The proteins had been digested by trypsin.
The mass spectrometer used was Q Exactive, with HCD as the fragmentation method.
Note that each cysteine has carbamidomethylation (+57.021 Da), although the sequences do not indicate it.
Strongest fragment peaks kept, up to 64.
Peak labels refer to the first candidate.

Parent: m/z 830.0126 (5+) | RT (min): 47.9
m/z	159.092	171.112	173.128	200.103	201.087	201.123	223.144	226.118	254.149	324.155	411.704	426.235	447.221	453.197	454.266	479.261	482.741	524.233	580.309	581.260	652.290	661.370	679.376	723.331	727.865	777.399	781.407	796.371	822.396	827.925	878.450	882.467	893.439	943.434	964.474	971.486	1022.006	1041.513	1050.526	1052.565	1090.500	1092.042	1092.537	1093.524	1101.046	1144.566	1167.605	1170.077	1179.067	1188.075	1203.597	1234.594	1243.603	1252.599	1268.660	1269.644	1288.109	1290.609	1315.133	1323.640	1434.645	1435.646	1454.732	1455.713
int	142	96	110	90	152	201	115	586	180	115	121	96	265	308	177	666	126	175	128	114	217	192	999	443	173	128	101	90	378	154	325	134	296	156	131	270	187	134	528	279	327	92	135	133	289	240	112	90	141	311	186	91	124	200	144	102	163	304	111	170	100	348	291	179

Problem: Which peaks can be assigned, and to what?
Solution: 781.407: y6; 882.467: y7; 1052.565: y9; 1167.605: y10; 1268.660: y11; 1454.732: y12; 727.865: y12(2+); 777.399: y13(2+); 827.925: y14(2+); 878.450: y15(2+); 971.486: y16(2+); 1022.006: y17(2+); 1050.526: y18(2+); 1101.046: y19(2+); 1144.566: y20(2+); 1188.075: y21(2+); 1252.599: y22(2+); 1288.109: y23(2+); 1323.640: y24(2+); 201.123: b2; 426.235: b4; 580.309: b6; 679.376: b7; 1041.513: y18-H2O(2+); 1092.042: y19-H2O(2+); 1092.537: y19-NH3(2+); 1179.067: y21-H2O(2+); 1243.603: y22-H2O(2+); 1315.133: y24-NH3(2+); 661.370: b7-H2O; 173.128: a2; 171.112: int(AV); 200.103: int(AGA); 201.087: int(EA); 226.118: int(PQ); 254.149: int(PGV); 324.155: int(PPE); 453.197: int(PPEE); 479.261: int(PQPGV); 524.233: int(PPEEA); 581.260: int(PPEEAG); 159.092: immonium W

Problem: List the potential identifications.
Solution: VTPQPGVPPEEAGAAVAAESSTGTWTTVWTDGLTSLDRYK
Certainty: confident

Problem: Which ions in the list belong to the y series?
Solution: y6, y7, y9, y10, y11, y12, y13, y14, y15, y16, y17, y18, y19, y20, y21, y22, y23 and y24.

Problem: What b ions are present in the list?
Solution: b2, b4, b6 and b7.